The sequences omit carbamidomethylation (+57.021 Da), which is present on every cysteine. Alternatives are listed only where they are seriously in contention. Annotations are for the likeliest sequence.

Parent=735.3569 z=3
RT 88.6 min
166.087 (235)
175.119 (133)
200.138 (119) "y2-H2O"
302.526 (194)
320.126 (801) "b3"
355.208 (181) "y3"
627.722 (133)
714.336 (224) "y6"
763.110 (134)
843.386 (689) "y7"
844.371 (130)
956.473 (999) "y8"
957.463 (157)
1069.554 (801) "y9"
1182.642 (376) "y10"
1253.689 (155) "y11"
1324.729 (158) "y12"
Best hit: DGFVM[+15.9949]GEGAAALILETEEHAK
Certainty: good, 90%
Mods: oxidation on M5 | Chemical formula: C95H150N24O34S | Theoretical neutral mass: 2203.0467 Da | Bonds covered: 9 of 20 | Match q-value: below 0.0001 | Observed mass: 2203.049 Da

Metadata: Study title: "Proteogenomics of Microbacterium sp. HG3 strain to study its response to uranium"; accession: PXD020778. The sample derives from Microbacterium sp. Proteins were separated by SDS-PAGE, gel bands were excised and digested with trypsin, and peptides were analysed by nanoLC-MS/MS with a 180-min gradient on a Q Exactive HF. The sample: strain: HG3. Digestion was done with trypsin. Spectrometer: Q Exactive HF.